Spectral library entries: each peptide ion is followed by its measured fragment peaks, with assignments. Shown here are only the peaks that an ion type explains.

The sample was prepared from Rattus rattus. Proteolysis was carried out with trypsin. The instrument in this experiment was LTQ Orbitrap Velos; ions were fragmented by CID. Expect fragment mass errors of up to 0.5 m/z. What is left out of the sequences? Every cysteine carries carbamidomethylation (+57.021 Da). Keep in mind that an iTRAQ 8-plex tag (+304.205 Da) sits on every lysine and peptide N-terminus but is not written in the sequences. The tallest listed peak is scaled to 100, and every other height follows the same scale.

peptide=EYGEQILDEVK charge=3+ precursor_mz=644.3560
(434.30,13%) b1 or y1-NH3
(451.32,100%) y1
(452.29,6%) y1 isotope
(456.15,9%) b5^2
(512.58,65%) b6^2
(550.26,31%) y2
(569.40,28%) b7^2
(597.28,9%) b2
(679.25,16%) y3
(690.97,87%) b9^2
(740.80,55%) b10^2
(783.11,9%) b4
(794.18,37%) y4
(907.28,11%) y5
(911.25,23%) b5
(1024.15,28%) b6
(1137.19,12%) b7
Estimated confidence: firm

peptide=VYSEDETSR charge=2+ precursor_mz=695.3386
(244.21,5%) y2-H2O
(304.42,5%) y5^2
(363.27,10%) y3
(403.33,11%) y7-H2O^2
(404.35,48%) b1
(405.40,7%) b1 isotope
(474.24,11%) y4-H2O
(492.27,52%) y4
(493.32,12%) y4 isotope
(539.35,5%) a2
(567.38,14%) b2
(607.37,24%) y5
(654.52,7%) b3
(736.52,6%) y6
(783.53,10%) b4
(823.44,30%) y7
(824.47,8%) y7 isotope
(898.54,45%) b5
(899.57,15%) b5 isotope
(968.61,7%) y8-H2O
(986.51,100%) y8
(987.48,49%) y8 isotope
(1027.67,12%) b6
Estimated confidence: good

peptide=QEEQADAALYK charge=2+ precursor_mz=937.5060
(433.30,26%) b1
(451.38,39%) y1
(562.31,23%) b2
(614.40,32%) y2
(691.43,30%) b3
(727.54,18%) y3
(798.64,14%) y4
(799.65,6%) y4 isotope
(819.49,31%) b4
(820.47,7%) b4 isotope
(869.62,71%) y5
(870.61,18%) y5 isotope
(890.53,20%) b5
(891.57,8%) b5 isotope
(984.65,15%) y6
(985.72,6%) y6 isotope
(987.43,6%) b6-H2O
(1005.56,100%) b6
(1006.57,33%) b6 isotope
(1055.66,16%) y7
(1056.64,6%) y7 isotope
(1076.56,29%) b7
(1077.58,10%) b7 isotope
(1129.56,6%) b8-H2O
(1147.57,44%) b8
(1148.54,20%) b8 isotope
(1166.62,8%) y8-NH3
(1183.71,11%) y8
(1242.64,6%) b9-H2O
(1243.62,6%) b9-NH3
(1260.62,46%) b9
(1261.63,20%) b9 isotope
(1294.72,7%) y9-H2O
(1312.69,17%) y9
(1313.81,8%) y9 isotope
(1423.72,41%) b10
(1424.71,25%) b10 isotope
(1441.71,30%) y10
(1442.69,16%) y10 isotope
Estimated confidence: firm

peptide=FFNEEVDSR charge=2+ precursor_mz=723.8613
(244.25,2%) y2-H2O
(245.10,4%) y2-NH3
(262.18,62%) y2
(377.26,1%) y3
(424.31,7%) a1
(452.33,19%) b1
(476.31,6%) y4
(571.39,3%) a2
(599.40,7%) b2
(605.29,9%) y5
(685.44,2%) a3
(734.34,4%) y6
(831.46,3%) y7-NH3
(842.51,11%) b4
(843.48,2%) b4 isotope
(848.47,15%) y7
(849.45,1%) y7 isotope
(971.59,15%) b5
(995.50,34%) y8
(996.52,5%) y8 isotope
(1070.58,9%) b6
(1168.64,3%) b7-NH3
(1185.59,100%) b7
(1186.55,13%) b7 isotope
(1272.65,1%) b8
Estimated confidence: firm

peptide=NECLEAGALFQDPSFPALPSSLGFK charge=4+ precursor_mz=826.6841
(451.35,21%) y1
(539.77,26%) b7^2
(575.27,42%) b8^2
(598.30,19%) y2
(631.84,39%) b9^2
(655.29,51%) y3
(656.37,11%) y3 isotope
(660.87,34%) y10^2
(705.37,20%) b10^2
(734.40,19%) y11^2
(768.36,7%) y4
(883.88,67%) y14^2
(947.59,31%) y15^2
(983.62,7%) b15-H2O^2
(1003.26,16%) b6-H2O
(1004.13,8%) b6-H2O isotope
(1021.32,62%) b6 or y16^2
(1039.29,100%) y7
(1040.20,52%) y7 isotope
(1078.04,18%) y17^2
(1262.77,22%) b9
(1263.70,10%) b9 isotope
(1320.77,18%) y10
(1321.94,8%) y10 isotope
Estimated confidence: firm